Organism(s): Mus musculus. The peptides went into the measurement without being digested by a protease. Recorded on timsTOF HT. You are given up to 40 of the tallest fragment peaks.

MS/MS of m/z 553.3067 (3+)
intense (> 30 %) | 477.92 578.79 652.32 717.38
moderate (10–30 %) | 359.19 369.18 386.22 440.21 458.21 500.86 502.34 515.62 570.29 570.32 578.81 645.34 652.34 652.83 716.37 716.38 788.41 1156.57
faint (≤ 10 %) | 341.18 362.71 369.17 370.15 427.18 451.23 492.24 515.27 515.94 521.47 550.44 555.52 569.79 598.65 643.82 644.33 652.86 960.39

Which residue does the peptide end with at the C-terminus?
Glutamate, symbol E.

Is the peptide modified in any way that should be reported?
No.

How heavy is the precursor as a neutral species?
The expression (m/z − 1.00728) × 3 evaluates to 1656.898 Da.

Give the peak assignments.
y_4 at 492.24; y_6 at 717.38; y_6^2+ at 359.19; y_7 at 788.41; y_11 at 1156.57; y_11^2+ at 578.79; y_12^2+ at 652.34; y_13^2+ at 716.38; y_13^3+ at 477.92; y_14^3+ at 515.62; b_4 at 502.34; b_7^2+ at 386.22; y_11-H2O^2+ at 569.79; y_11-NH3^2+ at 570.29; y_12-NH3^2+ at 643.82; int. PGDV at 369.18; int. PGDVA at 440.21; int. PKTDK at 570.32; y_12-NH3^2+ isotope at 644.33; y_12^2+ isotope at 652.83

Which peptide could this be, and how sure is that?
IIKFPGDVAPKTDKE (confidence 90%)